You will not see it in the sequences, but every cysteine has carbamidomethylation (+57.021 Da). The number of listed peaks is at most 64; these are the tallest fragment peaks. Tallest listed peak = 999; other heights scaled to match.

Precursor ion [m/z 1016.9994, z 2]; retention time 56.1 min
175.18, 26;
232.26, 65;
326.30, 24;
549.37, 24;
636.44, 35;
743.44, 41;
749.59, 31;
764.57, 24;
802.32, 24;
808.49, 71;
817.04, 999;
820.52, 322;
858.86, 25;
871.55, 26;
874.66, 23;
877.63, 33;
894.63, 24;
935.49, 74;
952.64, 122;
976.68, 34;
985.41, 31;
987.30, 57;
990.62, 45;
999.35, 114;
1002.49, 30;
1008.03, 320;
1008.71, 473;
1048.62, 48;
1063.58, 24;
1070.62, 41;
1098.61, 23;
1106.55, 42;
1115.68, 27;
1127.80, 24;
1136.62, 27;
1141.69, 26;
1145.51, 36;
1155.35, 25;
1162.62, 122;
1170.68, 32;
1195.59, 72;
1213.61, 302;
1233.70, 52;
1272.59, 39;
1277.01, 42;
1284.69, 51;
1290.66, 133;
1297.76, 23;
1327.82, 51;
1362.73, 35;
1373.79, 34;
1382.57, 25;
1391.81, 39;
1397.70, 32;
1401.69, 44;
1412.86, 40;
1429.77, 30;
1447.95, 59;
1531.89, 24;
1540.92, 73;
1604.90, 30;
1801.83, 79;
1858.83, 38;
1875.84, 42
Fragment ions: y1 +R 175.18; y2 +G 232.26; y5 +GME 549.37; y6 +S 636.44; y8 +AL 820.52; y9 +D 935.49; y10 +I 1048.62; y11 +N 1162.62; y12 +K 1290.66; y14²⁺ +WR 817.04; y15²⁺ +D 874.66; y17²⁺ +VG 952.64; b6 743.44; b7 +K 871.55; b8 +N 985.41; b9 +I 1098.61; b10 +D 1213.61; b11 +A 1284.69; b12 +L 1397.70; b16 1801.83; b17 +G 1858.83; y11-NH3 1145.51; y12-H2O 1272.59; y13-NH3 1429.77; b10-H2O 1195.59; a9 1070.62; parent-H2O²⁺ 1008.03
Shortlist:
1. EVGDWRKNIDALSGMEGR, probability 0.99
Modified residues: none
Theoretical neutral mass: 2031.9796 Da
Error: +2.3 ppm
Share of listed intensity explained: 63%
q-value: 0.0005
Source protein: Troponin I, cardiac muscle (TNNI3, A0ABM5EI20)
Measured neutral mass: 2031.984 Da
Stretches of unproven order: V2-G3, W5-R6, G14-E16

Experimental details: The sample under study is from Pogona vitticeps. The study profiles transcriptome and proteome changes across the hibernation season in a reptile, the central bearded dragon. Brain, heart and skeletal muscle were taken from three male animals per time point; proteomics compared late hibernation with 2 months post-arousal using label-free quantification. The digestion used trypsin. Mass spectrometer used: Orbitrap Fusion Lumos. Fragment m/z values are accurate only to about 0.5.